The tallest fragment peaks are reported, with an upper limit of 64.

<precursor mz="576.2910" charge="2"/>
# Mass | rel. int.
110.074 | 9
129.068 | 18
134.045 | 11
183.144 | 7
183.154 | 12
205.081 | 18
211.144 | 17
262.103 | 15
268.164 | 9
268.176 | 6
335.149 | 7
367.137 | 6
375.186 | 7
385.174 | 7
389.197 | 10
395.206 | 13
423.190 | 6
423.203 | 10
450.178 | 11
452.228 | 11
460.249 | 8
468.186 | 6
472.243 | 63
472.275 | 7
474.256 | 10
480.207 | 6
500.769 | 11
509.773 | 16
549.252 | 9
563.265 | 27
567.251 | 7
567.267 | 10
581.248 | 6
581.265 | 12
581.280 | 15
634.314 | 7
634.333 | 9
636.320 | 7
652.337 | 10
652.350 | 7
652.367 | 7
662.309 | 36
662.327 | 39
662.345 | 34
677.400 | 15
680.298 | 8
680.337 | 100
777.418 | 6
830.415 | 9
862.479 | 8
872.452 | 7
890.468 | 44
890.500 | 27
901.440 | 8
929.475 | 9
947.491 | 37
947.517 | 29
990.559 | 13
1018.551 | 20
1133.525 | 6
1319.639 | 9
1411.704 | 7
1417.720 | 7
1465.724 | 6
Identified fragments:
mz,ion
134.05,y1+
205.08,y2+
262.10,y3+
375.19,y4+
472.24,y5+
423.20,b4+
581.27,b6+
680.34,b7+
389.20,b8++
890.47,b9+
947.49,b10+
474.26,b10++
1018.55,b11+
509.77,b11++
563.27,b6-H2O+
662.33,b7-H2O+
872.45,b9-H2O+
929.48,b10-H2O+
500.77,b11-H2O++
395.21,a4+
652.34,a7+
862.48,a9+
211.14,internal PL
268.16,internal PLG
367.14,internal DGHG
110.07,H immonium
Plausible peptides: {"LDGHGTVPLGAD": 0.99}
PTMs: none | Molecular formula: C49H78N14O18 | Mass error: +4.9 ppm | Bonds covered: 7 of 11 | Protein: Phospholipid-transporting ATPase IA (ATP8A1, Q9Y2Q0) | Species: Homo sapiens | Precursor neutral mass: 1150.567 Da

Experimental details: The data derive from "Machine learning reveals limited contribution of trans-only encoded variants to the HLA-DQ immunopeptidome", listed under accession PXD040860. The sample comes from Homo sapiens. Recorded for this sample: run type: fraction series; strain: IHW09090; material: HLA-homozygous B lymphoblastoid cells; medium: RPMI with 15% fetal bovine serum and sodium pyruvate; extract: HLA-DQ-bound peptides (SPVL3 antibody affinity eluate); fraction: RP-HPLC fraction 17. Prep note: protease digestion skipped. MS/MS acquired on TripleTOF 5600.